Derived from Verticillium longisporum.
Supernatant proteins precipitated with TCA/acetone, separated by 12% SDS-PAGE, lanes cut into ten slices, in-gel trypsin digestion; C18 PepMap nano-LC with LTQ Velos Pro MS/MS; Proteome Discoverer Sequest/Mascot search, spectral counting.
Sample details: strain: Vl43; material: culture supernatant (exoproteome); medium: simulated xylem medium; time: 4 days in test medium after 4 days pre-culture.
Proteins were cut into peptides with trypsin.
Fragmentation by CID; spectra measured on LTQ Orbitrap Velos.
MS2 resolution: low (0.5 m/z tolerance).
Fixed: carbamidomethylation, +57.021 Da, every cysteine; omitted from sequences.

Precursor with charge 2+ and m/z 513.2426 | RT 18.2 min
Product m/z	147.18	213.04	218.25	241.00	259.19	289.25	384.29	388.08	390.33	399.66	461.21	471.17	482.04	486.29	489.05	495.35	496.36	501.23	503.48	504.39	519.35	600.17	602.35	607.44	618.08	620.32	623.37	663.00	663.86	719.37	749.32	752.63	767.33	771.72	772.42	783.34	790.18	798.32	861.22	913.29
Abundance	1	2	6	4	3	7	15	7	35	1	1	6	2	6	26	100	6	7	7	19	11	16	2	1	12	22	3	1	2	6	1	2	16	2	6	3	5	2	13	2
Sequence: EEFTETAAK
Match probability: 99%
Mods: none
Molecular formula: C44H68N10O18
Calculated monoisotopic mass: 1024.4713 Da
Error: -0.6 ppm
Matched intensity: 39%
Bond coverage: 7 of 8
Precursor neutral mass: 1024.471 Da
Marked peaks:
147.18  y1
218.25  y2
289.25  y3
390.33  y4
519.35  y5
620.32  y6
767.33  y7
384.29  y7++
259.19  b2
602.35  y6-H2O
241.00  b2-H2O
388.08  b3-H2O
719.37  b6-H2O
504.39  p-H2O++